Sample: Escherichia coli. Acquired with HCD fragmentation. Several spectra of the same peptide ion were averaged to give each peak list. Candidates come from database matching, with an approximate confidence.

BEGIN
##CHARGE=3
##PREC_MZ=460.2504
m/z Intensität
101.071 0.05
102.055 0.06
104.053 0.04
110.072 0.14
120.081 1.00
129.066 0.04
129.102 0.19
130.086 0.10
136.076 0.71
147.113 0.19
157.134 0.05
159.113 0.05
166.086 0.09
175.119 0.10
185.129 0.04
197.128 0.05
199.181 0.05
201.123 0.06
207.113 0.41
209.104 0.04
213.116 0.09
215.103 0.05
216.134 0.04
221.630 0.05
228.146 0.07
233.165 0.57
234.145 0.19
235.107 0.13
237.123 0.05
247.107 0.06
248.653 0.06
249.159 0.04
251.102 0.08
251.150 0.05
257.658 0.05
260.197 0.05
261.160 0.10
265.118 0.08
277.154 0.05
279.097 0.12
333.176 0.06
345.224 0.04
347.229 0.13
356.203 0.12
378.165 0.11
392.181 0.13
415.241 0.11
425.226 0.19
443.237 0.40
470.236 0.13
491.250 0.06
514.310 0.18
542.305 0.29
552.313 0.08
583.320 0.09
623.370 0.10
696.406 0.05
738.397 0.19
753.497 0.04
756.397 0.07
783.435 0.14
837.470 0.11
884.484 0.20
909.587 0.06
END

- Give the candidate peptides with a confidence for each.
  FIAYTSLLHADK, probability 99%

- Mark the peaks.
  H immonium (110.072); F immonium (120.081); y1-H2O (129.102); y1-NH3 (130.086); Y immonium (136.076); y1 (147.113); IA-CO internal (157.134); IA internal (185.129); SL internal (201.123); AY-CO internal (207.113); HA internal (209.104); a2 (233.165); AY internal (235.107); YT-CO internal (237.123); YT-H2O internal (247.107); LH internal (251.150); b2 (261.160); YT internal (265.118); y3 (333.176); y4 (470.236); y5 (583.320); y6 (696.406); y7 (783.435); y8 (884.484)